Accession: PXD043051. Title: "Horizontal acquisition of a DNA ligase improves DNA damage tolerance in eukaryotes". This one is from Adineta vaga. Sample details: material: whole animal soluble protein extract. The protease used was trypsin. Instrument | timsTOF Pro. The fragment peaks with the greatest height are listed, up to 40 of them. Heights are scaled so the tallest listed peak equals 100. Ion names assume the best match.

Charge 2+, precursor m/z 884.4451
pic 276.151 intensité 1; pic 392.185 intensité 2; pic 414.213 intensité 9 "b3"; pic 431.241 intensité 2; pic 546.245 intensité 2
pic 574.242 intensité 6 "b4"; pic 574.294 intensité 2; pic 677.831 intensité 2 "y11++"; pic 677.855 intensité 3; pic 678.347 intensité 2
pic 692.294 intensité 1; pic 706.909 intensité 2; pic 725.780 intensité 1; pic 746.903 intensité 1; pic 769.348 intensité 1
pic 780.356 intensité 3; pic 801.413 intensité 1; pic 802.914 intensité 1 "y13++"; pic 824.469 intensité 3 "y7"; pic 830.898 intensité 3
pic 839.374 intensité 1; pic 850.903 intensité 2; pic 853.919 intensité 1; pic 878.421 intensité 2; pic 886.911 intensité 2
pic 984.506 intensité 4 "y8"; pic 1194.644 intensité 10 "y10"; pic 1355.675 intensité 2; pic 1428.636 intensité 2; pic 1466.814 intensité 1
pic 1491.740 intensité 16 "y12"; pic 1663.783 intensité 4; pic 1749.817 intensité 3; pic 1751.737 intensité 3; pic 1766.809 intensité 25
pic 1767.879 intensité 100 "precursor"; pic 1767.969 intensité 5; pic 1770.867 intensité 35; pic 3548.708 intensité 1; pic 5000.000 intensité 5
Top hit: YLHC[+57.0215]PLC[+57.0215]GQTLHIR
Match probability: 0.90
Modified residues: carbamidomethylation on C4 and carbamidomethylation on C7; Calculated mass: 1766.8709 Da; Matched intensity: 55%; Backbone bonds with an ion: 6 of 13; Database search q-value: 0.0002; Residues the ladder does not order: P5-L6, G8-R14